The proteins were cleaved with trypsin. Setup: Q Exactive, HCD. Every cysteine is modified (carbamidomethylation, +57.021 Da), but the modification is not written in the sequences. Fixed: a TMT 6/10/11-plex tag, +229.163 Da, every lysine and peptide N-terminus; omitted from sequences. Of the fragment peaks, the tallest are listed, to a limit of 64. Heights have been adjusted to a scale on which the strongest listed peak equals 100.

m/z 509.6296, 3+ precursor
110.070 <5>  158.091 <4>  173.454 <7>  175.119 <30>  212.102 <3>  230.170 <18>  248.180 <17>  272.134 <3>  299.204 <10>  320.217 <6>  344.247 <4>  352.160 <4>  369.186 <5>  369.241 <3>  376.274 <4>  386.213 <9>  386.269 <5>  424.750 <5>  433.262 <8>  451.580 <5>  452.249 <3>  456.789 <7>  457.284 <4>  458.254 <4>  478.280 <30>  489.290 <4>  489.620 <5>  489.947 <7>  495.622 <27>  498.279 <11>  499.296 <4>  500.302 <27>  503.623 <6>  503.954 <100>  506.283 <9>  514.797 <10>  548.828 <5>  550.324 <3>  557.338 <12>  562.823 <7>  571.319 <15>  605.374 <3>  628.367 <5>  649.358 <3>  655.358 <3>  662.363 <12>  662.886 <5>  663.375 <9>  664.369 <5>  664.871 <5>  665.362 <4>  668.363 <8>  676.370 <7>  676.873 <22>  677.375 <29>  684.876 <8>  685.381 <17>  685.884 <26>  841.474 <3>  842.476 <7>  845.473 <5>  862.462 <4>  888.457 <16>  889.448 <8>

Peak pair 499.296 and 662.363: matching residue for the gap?
Gap: 163.067 | Match: tyrosine (Y) | Residue mass: 163.063

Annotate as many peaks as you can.
158.09	y1-NH3
175.12	y1
212.10	internal-PN
230.17	cleaved tag
272.13	y2-NH3
320.22	b3++
369.19	y3-NH3
386.21	y3
386.27	b1
424.75	b5-NH3++
433.26	b5++
499.30	y4
503.62	p-H2O+++
503.95	p-NH3+++
506.28	b6-NH3++
514.80	b6++
562.82	b7-NH3++
571.32	y9++
662.36	y5
668.36	b9-NH3++
676.87	b9++
677.38	b9++ M+1
888.46	y7

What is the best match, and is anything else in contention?
RPRPEYIPNR [0.99]

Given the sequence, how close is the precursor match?
m/z (calc) = 509.6300; error = -0.7 ppm.

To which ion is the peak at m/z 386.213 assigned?
m/z 386.213 = y3; the last 3 residues (PNR), charge 1+.